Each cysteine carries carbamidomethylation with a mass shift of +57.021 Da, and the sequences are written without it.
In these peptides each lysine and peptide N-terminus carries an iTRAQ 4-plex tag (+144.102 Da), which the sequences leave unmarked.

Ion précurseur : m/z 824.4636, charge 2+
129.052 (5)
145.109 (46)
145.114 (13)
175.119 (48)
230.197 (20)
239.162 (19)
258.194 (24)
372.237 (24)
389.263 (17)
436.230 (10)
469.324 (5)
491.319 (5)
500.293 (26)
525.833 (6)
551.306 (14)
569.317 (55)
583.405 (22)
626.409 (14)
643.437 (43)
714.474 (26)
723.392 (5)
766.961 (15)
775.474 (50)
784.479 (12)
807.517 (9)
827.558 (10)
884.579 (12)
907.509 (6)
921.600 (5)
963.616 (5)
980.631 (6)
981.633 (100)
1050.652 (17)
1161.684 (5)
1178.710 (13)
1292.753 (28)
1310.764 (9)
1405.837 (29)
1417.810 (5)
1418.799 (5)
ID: LNQS[Phospho]PGLAPVKR
Conf.: 99%
Modified residues: phosphorylation on S4
Theoretical neutral mass: 1646.9113 Da
Error: +0.8 ppm
Explained intensity: 74%
Bonds covered: 9 of 11
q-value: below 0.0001
Organism: Mus musculus
Precursor neutral mass: 1646.913 Da
Stretches of unproven order: P9-K11
Fragment ions: {"y8": 981.63, "b4-H3PO4": 569.32, "parent-H3PO4^2": 775.47, "y1": 175.12, "whole tag": 145.11, "y4": 643.44, "y11-H3PO4": 1292.75, "b3": 500.29, "y5": 714.47, "b1": 258.19, "b2": 372.24, "a1": 230.20, "y9-H3PO4": 1050.65, "y4-NH3": 626.41, "y10-H3PO4": 1178.71, "y7": 884.58, "y6": 827.56, "y9-H3PO4^2": 525.83, "b8-H3PO4": 907.51, "y8^2": 491.32, "internal PVK": 469.32, "b6-H3PO4": 723.39}

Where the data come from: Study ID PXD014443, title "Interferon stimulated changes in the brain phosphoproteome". Biological source: Mus musculus. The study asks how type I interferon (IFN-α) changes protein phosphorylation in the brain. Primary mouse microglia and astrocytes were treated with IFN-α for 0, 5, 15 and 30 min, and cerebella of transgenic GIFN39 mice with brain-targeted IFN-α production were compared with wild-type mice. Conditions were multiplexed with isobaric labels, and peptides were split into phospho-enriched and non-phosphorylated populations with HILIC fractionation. Recorded for this sample: material: primary astrocytes; extract: singly phosphorylated peptides; fraction: 2. Proteolytic enzyme: trypsin. The peptides were measured on Q Exactive.